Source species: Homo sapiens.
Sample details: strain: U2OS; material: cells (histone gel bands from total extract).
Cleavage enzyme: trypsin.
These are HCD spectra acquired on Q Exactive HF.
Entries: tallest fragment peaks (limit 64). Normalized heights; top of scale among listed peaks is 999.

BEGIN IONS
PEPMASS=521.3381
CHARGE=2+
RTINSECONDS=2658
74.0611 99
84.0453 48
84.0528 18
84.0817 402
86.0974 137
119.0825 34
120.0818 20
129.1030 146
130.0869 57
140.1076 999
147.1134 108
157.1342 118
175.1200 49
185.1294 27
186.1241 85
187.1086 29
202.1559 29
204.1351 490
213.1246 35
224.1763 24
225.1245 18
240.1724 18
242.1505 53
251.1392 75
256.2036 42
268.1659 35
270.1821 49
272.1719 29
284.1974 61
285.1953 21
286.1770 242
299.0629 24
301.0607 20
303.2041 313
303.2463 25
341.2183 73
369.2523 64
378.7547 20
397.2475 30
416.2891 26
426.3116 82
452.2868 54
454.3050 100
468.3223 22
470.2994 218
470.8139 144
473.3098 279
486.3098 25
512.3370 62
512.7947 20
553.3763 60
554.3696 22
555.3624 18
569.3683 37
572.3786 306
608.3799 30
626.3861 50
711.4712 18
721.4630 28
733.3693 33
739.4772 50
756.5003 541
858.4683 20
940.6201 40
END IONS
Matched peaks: 756.5003: y7, 204.1351: y2, 84.0817: Imm-K-17, 303.2041: y3, 572.3786: y6, 473.3098: y5, 286.1770: b2, 470.2994: b3, 129.1030: y1-18, 470.8139: y8^2, 86.0974: Imm-L/I, 147.1134: y1, 454.3050: int(K[+56.0262]VGI), 74.0611: a1, 186.1241: y2-18, 341.2183: int(K[+56.0262]VG), 369.2523: int(K[+56.0262]K[+56.0262]), 512.3370: p-18^2, 284.1974: int(K[+56.0262]V), 130.0869: y1-17, 452.2868: b3-18, 626.3861: b5, 739.4772: b6, 270.1821: int(VGI), 256.2036: int(K[+56.0262]V-28), 940.6201: y8, 569.3683: b4, 268.1659: b2-18, 608.3799: b5-18, 187.1086: y2-17, 721.4630: b6-18, 416.2891: y4, 468.3223: int(K[+56.0262]K[+56.0262]V), 285.1953: y3-18, 378.7547: y7^2
Potential peptides:
1) TK[+56.0262]K[+56.0262]VGIVGK | very likely
Modified residues: propionylation on K2 and propionylation on K3
Formula: C48H88N12O13
Precursor error: +2.2 ppm
Intensity explained: 69%
Bond coverage: 8 of 8
Species: Homo sapiens
Neutral mass: 1040.662 Da